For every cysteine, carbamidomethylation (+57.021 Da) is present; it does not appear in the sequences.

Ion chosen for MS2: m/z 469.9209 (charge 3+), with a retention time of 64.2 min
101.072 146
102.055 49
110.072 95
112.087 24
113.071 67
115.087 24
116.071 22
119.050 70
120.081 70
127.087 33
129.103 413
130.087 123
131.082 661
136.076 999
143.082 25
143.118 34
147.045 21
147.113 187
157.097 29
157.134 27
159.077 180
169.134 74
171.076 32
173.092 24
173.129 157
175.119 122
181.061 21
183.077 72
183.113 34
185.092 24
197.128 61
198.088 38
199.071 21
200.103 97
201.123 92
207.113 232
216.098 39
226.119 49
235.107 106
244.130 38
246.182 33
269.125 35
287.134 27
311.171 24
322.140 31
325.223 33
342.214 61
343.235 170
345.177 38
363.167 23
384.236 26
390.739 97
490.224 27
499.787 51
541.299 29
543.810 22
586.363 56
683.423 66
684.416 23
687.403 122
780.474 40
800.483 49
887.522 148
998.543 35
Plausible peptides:
#1 SAYAQSLTDKPVK	99%
Chemical formula: C62H102N16O21
Calculated mass: 1406.7405 Da
Matched intensity: 75%
Bond coverage: 8 of 12
Protein: 5-methyltetrahydropteroyltriglutamate--homocysteine methyltransferase (metE, Q7WKM7)
Termini: one end was not made by the enzyme
Assignments:
101.072 146 imm(Q)
102.055 49 none
110.072 95 none
112.087 24 none
113.071 67 none
115.087 24 none
116.071 22 none
119.050 70 none
120.081 70 none
127.087 33 none
129.103 413 y(1)-H2O
130.087 123 y(1)-NH3
131.082 661 a(2)
136.076 999 imm(Y)
143.082 25 none
143.118 34 none
147.045 21 none
147.113 187 y(1)
157.097 29 none
157.134 27 none
159.077 180 b(2)
169.134 74 internal PV-CO
171.076 32 none
173.092 24 none
173.129 157 internal SL-CO
175.119 122 none
181.061 21 none
183.077 72 none
183.113 34 internal SL-H2O
185.092 24 none
197.128 61 internal PV
198.088 38 internal QS-H2O
199.071 21 none
200.103 97 internal AQ
201.123 92 internal SL
207.113 232 internal AY-CO
216.098 39 internal QS
226.119 49 none
235.107 106 internal AY
244.130 38 internal DK
246.182 33 y(2)
269.125 35 internal AQS-H2O
287.134 27 internal AQS
311.171 24 none
322.140 31 b(3)
325.223 33 y(3)-H2O
342.214 61 none
343.235 170 y(3)
345.177 38 internal TDK
363.167 23 internal YAQ
384.236 26 none
390.739 97 none
490.224 27 none
499.787 51 none
541.299 29 none
543.810 22 y(10)(2+)
586.363 56 none
683.423 66 none
684.416 23 none
687.403 122 y(6)
780.474 40 none
800.483 49 y(7)
887.522 148 y(8)
998.543 35 none

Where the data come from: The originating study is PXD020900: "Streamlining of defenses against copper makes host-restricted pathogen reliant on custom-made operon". The sample was sourced from Bordetella bronchiseptica. Conditions of this sample: material: cells; medium: Stainer-Scholte medium. Proteolysis was carried out with trypsin. Instrument of acquisition: Q Exactive.